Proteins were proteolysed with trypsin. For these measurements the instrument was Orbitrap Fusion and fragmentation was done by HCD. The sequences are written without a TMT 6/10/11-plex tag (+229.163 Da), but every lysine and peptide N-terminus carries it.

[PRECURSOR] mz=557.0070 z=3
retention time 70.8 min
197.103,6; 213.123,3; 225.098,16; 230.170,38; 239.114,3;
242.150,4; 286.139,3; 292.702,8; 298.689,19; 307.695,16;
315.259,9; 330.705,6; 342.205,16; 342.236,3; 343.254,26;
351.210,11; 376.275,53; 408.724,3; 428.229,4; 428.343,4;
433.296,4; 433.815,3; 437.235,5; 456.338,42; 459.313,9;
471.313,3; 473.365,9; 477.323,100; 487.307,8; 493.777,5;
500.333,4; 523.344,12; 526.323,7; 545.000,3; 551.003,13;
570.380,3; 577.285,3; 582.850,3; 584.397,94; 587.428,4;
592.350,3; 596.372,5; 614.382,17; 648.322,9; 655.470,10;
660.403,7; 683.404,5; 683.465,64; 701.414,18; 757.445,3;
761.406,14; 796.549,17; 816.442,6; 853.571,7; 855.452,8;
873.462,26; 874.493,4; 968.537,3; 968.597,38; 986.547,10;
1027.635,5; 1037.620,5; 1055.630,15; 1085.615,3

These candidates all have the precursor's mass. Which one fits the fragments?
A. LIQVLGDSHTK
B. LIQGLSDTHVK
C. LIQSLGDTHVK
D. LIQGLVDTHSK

The peptide is LIQVLGDSHTK (A). b and y ion matches: 21 for A, 5 for B, 5 for C and 11 for D.

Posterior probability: 0.99
Matched peaks:
376.275 → y1
477.323 → y2
614.382 → y3
307.695 → y3^2+
701.414 → y4
351.210 → y4^2+
816.442 → y5
408.724 → y5^2+
873.462 → y6
437.235 → y6^2+
986.547 → y7
493.777 → y7^2+
1085.615 → y8
343.254 → b1
456.338 → b2
584.397 → b3
683.465 → b4
796.549 → b5
853.571 → b6
968.597 → b7
1055.630 → b8
459.313 → y2-H2O
596.372 → y3-H2O
298.689 → y3-H2O^2+
683.404 → y4-H2O
342.205 → y4-H2O^2+
855.452 → y6-H2O
428.229 → y6-H2O^2+
968.537 → y7-H2O
1037.620 → b8-H2O
315.259 → a1
428.343 → a2
655.470 → a4
1027.635 → a8
551.003 → precursor-H2O^3+
197.103 → SH-CO internal
225.098 → SH internal
239.114 → HT internal
242.150 → IQ internal
286.139 → LGD internal
230.170 → intact tag